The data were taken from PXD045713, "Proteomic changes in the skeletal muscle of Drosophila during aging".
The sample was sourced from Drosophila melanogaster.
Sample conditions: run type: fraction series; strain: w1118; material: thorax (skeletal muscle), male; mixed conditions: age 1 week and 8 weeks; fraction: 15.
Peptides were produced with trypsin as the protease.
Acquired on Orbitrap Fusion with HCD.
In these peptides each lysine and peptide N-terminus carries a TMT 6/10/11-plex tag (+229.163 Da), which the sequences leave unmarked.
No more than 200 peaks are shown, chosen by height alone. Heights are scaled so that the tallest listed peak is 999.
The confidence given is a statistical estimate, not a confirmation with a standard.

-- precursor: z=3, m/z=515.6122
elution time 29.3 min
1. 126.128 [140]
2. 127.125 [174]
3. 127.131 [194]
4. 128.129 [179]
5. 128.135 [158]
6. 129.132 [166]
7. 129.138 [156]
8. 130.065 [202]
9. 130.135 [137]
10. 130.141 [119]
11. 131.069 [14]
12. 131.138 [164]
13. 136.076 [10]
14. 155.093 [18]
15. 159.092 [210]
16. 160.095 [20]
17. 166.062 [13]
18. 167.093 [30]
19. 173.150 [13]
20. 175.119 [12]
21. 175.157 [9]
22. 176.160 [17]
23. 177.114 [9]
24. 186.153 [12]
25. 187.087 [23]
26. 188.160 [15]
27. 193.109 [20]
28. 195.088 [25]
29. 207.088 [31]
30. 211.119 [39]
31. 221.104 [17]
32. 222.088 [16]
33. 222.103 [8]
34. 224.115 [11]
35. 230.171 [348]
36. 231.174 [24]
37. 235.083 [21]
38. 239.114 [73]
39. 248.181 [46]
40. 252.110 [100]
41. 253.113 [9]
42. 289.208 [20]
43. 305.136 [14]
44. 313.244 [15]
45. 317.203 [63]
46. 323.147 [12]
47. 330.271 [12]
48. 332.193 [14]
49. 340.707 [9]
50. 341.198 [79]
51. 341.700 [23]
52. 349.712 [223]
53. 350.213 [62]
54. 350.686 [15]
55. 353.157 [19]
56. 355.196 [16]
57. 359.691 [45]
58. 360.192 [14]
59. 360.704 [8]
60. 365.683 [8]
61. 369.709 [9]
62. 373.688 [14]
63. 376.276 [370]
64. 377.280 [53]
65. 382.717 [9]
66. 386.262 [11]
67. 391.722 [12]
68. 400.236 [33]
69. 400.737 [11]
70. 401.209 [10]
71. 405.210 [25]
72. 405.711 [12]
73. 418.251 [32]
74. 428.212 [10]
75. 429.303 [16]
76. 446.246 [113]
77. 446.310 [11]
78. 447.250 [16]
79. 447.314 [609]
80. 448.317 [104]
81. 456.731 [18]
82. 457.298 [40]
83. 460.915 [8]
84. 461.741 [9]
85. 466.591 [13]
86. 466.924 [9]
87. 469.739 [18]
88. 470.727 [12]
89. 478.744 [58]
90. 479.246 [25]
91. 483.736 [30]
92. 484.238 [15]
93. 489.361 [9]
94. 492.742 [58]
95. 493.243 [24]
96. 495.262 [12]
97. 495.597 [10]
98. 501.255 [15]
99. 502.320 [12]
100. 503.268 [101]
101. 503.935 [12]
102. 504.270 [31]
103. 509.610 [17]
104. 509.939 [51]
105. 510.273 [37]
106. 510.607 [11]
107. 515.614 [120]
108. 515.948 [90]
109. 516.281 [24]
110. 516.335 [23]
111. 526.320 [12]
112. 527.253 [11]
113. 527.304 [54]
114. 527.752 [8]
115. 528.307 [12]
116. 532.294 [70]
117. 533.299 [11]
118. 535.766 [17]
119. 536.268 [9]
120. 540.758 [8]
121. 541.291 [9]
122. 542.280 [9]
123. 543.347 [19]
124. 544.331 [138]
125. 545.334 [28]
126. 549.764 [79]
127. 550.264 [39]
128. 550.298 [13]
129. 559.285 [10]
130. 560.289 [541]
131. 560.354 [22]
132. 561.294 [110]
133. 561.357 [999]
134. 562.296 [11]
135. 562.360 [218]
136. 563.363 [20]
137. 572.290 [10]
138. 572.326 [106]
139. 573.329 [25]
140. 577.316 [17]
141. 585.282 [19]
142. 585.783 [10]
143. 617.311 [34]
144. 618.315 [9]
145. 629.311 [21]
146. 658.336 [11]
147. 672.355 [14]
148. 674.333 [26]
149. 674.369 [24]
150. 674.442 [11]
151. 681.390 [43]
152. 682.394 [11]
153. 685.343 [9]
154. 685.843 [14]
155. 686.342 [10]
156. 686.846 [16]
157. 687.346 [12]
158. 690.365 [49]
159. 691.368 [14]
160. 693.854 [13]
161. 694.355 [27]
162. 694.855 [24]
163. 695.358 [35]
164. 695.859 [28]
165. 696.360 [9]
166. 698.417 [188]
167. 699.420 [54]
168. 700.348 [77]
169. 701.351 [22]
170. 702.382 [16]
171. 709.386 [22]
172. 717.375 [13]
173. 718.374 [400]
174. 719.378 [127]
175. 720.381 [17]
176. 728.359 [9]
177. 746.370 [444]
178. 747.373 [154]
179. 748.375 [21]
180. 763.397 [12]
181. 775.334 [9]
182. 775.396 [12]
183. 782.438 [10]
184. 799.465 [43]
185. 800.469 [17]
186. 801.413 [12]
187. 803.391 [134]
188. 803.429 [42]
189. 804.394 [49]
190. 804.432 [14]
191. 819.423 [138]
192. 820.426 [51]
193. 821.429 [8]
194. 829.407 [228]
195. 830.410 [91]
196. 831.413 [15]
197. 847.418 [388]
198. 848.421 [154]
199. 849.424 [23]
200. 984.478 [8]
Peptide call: SEGGWTHNAK
Chance of being right: 0.99
PTMs: only the fixed ones | Calculated mass: 1543.8149 Da | Error: -0.1 ppm | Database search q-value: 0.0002 | Protein: Methionine--tRNA ligase, cytoplasmic (MetRS, A1ZBE9) | Protein positions: 460-469 | Species: Drosophila melanogaster | Observed mass: 1543.815 Da
Matched peaks:
561.357  y3+
447.314  y2+
560.289  b4+
746.370  b5+
718.374  a5+
847.418  b6+
376.276  y1+
230.171  whole tag
829.407  b6-H2O+
349.712  y4++
562.360  y3+ isotope
159.092  imm W
127.131  reporter
698.417  y4+
128.129  reporter
127.125  reporter
129.132  reporter
131.138  reporter
128.135  reporter
129.138  reporter
747.373  b5+ isotope
848.421  b6+ isotope
126.128  reporter
819.423  a6+
544.331  y3-NH3+
130.135  reporter
719.378  a5+ isotope
515.614  parent+++
130.141  reporter
446.246  b2+
561.294  b4+ isotope
448.317  y2+ isotope
503.268  b3+
252.110  internal HN
830.410  b6-H2O+ isotope
515.948  parent+++ isotope
549.764  b8++
341.198  y4-NH3++
239.114  internal TH
532.294  a4+
317.203  b1+
350.213  y4++ isotope
492.742  b7++
699.420  y4+ isotope
377.280  y1+ isotope
509.939  parent-NH3+++
820.426  a6+ isotope
799.465  y5+
681.390  y4-NH3+
550.264  b8++ isotope
211.119  internal TH-CO
510.273  parent-NH3+++ isotope
400.236  y5++
418.251  a2+
504.270  b3+ isotope
483.736  b7-H2O++
545.334  y3-NH3+ isotope
231.174  whole tag isotope
493.243  b7++ isotope
516.281  parent+++ 2nd isotope
849.424  b6+ 2nd isotope
341.700  y4-NH3++ isotope
748.375  b5+ 2nd isotope
160.095  imm W isotope
563.363  y3+ 2nd isotope
289.208  a1+
353.157  internal THN
543.347  y3-H2O+
585.282  b9++
720.381  a5+ 2nd isotope
509.610  parent-H2O+++
221.104  internal TH-H2O
800.469  y5+ isotope
447.250  b2+ isotope
429.303  y2-H2O+
831.413  b6-H2O+ 2nd isotope
484.238  b7-H2O++ isotope
550.298  y8++
391.722  y5-NH3++
323.147  internal HNA
533.299  a4+ isotope
224.115  internal HN-CO
510.607  parent-NH3+++ 2nd isotope
562.296  b4+ 2nd isotope
682.394  y4-NH3+ isotope
400.737  y5++ isotope
585.783  b9++ isotope
782.438  y5-NH3+
728.359  b5-H2O+
541.291  y8-H2O++
253.113  internal HN isotope
542.280  b4-H2O+
540.758  b8-H2O++
821.429  a6+ 2nd isotope
984.478  b7+